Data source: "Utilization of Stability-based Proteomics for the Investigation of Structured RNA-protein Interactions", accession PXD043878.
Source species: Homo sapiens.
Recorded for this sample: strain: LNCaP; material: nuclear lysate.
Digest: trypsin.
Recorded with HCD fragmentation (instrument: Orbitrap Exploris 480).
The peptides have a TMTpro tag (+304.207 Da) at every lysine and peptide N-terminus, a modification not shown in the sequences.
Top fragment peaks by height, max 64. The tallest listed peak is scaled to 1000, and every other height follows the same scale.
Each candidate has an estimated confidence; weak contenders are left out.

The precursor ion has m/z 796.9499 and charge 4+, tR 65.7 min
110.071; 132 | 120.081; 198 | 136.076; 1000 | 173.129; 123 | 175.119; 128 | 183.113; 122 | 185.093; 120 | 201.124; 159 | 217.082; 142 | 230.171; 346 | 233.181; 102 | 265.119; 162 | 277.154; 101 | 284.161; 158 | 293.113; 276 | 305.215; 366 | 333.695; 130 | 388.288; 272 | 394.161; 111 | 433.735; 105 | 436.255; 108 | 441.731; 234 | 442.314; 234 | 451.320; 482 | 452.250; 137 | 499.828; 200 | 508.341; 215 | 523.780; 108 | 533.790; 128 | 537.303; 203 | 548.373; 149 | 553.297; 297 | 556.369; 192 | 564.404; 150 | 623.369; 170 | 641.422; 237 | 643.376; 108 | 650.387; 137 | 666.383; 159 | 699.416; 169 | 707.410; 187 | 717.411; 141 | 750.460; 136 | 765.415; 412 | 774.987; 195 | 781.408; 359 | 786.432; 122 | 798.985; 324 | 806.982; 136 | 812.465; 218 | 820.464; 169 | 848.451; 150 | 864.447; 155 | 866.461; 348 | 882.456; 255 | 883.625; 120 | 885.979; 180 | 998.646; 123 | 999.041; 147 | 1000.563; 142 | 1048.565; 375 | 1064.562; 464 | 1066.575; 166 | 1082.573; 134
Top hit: MTLDTLSIYETPSM[+15.9949]GLLDKK, probability 75% / M[+15.9949]TLDTLSIYETPSMGLLDKK, probability 25%
Localization is not certain.
Protein: Eukaryotic translation initiation factor 3 subunit B (EIF3B, P55884); Residues: 441-460; Species: Homo sapiens; Neutral mass: 3183.770 Da
Peak assignments under the best match:
136.076 Imm-Y
451.320 y1
765.415 b4
1048.565 b7-H2O
305.215 cleaved tag
866.461 b5
641.422 y6++
442.314 y2++
537.303 b2
499.828 y3++
774.987 y9-CH4SO++
556.369 y4++
1066.575 b7
848.451 b5-H2O
650.387 b3
806.982 y9++
998.646 y3
883.625 y2
394.161 int YET
436.255 b1